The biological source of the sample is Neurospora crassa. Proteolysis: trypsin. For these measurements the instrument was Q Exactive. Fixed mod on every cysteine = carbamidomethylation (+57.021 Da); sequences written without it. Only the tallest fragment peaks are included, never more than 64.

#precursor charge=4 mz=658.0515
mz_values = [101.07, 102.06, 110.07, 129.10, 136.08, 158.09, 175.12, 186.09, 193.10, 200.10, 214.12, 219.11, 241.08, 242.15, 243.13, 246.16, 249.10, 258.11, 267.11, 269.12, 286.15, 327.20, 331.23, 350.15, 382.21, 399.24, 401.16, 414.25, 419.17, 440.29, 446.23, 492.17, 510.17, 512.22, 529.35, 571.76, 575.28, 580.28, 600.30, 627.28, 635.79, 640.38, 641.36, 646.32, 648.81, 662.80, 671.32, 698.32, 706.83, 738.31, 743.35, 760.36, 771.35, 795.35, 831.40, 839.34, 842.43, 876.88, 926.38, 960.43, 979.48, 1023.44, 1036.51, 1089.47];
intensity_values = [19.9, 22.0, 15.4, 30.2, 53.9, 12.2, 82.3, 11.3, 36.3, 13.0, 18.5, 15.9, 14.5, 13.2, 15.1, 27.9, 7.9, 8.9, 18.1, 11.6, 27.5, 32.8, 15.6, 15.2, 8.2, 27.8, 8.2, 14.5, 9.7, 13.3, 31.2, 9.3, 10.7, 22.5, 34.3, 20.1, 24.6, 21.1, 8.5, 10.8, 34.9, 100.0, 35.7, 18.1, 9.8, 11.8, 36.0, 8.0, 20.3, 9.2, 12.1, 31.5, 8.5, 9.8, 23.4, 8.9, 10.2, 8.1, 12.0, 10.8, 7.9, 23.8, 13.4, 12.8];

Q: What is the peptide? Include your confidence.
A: {"KFEAEHTQGNQAAQEEANAEAEAR": "99%"}

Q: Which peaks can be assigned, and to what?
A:
101.07	imm. Q
102.06	imm. E
110.07	imm. H
158.09	y1-NH3+
175.12	y1+
246.16	y2+
446.23	y4+
571.76	b10++
575.28	y5+
627.28	b11-NH3++
635.79	b11++
646.32	y6+
662.80	b12-NH3++
671.32	b12++
698.32	b13-NH3++
706.83	b13++
760.36	y7+
795.35	b22+++
831.40	y8+
960.43	y9+
1089.47	y10+

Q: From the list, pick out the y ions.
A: y1, y2, y4, y5, y6, y7, y8, y9 and y10.